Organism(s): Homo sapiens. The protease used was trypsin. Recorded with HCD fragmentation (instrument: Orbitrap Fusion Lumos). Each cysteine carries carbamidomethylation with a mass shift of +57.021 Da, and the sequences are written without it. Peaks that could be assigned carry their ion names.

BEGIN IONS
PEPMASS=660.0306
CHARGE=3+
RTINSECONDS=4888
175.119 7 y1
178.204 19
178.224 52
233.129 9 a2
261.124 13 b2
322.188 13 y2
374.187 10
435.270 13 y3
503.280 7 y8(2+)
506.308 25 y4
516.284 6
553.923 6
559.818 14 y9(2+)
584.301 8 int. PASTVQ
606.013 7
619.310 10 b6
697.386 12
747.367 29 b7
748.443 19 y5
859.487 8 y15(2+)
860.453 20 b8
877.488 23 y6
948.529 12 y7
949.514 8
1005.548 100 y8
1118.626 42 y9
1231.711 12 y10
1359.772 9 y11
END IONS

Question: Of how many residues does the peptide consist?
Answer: The peptide is 17 residues long.

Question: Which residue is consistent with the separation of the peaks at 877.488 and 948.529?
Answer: The difference is 71.041, which corresponds to alanine (A), residue mass 71.037.

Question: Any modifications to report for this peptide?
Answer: Yes (a diglycine remnant of ubiquitin on K13).

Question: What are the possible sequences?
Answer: YPASTVQILGAEK[GG]ALFR 99%

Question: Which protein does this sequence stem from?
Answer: Nucleolar protein 56 (NOP56, O00567), residues 321 to 337.